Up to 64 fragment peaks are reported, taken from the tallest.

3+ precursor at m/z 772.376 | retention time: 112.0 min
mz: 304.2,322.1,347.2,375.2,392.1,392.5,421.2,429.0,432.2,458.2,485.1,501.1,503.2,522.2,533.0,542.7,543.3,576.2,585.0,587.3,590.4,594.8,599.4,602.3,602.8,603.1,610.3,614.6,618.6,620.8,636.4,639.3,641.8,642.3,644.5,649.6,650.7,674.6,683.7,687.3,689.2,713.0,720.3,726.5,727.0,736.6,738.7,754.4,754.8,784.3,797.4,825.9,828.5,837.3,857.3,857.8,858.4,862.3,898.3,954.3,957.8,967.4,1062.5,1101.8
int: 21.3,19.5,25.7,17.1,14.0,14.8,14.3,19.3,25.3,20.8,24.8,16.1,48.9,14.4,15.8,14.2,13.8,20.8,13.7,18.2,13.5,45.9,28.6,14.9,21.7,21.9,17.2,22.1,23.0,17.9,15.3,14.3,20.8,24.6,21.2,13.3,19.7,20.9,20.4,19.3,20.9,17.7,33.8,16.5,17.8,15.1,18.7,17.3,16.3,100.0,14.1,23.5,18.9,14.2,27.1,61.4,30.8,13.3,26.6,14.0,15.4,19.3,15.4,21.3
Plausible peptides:
1. VGFAQVGPEFEEAGIPHVEM(ox)R	0.99
Chemical formula: C103H155N27O32S
Monoisotopic mass: 2314.1052 Da
Share of listed intensity explained: 27%
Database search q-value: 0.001
Protein: GNAT family N-acetyltransferase (H16_A1564, Q0KBC5)
Residues: 117-137
Organism: Cupriavidus necator
Observed mass: 2314.106 Da
Order not shown by the fragments: V1-G2, G7-A13, G14-I15, H17-E19, M20-R21
Matched peaks: 784.3 y6, 857.8 y15++, 503.2 b5, 720.3 y19+++, 642.3 y11++ or b7-NH3, 304.2 b3, 322.1 y2, 687.3 y5, 375.2 b4, 602.3 b6, 954.3 y8

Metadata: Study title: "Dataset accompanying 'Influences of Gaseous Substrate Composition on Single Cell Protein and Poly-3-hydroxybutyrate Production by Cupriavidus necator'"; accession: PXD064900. Taxonomy: Cupriavidus necator H16. Sample details: strain: H16 (ATCC 17699); material: cell pellet; medium: defined minimal medium DSM 55 modified. Cleavage enzyme: trypsin. The measurements were made on Orbitrap Fusion Lumos. Fragment m/z values are accurate only to about 0.5.